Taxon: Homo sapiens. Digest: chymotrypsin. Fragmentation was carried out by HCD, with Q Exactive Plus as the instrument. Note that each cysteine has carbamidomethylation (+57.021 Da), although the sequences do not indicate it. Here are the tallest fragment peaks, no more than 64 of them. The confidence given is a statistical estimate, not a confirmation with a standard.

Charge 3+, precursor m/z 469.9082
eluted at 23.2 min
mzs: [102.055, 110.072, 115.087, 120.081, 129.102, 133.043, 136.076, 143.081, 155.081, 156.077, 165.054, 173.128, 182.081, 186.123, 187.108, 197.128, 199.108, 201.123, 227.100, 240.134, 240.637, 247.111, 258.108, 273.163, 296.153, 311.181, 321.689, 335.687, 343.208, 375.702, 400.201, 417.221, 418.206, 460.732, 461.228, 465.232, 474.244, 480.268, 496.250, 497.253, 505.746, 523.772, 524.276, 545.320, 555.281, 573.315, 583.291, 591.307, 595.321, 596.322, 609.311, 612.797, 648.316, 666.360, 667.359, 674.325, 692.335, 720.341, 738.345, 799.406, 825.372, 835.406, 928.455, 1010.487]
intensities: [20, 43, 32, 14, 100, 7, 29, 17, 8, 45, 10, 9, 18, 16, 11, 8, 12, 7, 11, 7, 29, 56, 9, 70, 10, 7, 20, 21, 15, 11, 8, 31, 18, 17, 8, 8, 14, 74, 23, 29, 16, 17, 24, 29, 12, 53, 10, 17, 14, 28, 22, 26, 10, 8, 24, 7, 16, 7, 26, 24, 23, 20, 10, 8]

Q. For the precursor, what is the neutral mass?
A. By the relation M = (m/z − 1.00728) × 3, M is 1406.703 Da.

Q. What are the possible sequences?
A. {"GPRYVPEEPRAH": "almost certain, 99%"}

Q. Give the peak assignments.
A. {"E immonium": 102.06, "H immonium": 110.07, "Y immonium": 136.08, "b2": 155.08, "y1": 156.08, "y4++": 240.64, "y5-H2O++": 296.15, "b3": 311.18, "b6++": 335.69, "int PRY": 417.22, "y7++": 418.21, "b4": 474.24, "y4": 480.27, "a5": 545.32, "b5": 573.32, "b10++": 591.31, "y5": 609.31, "y6-H2O": 720.34, "y6": 738.35, "b7": 799.41, "y7": 835.41, "b8": 928.46}

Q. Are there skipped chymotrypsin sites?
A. Total missed: 1 (after Y4).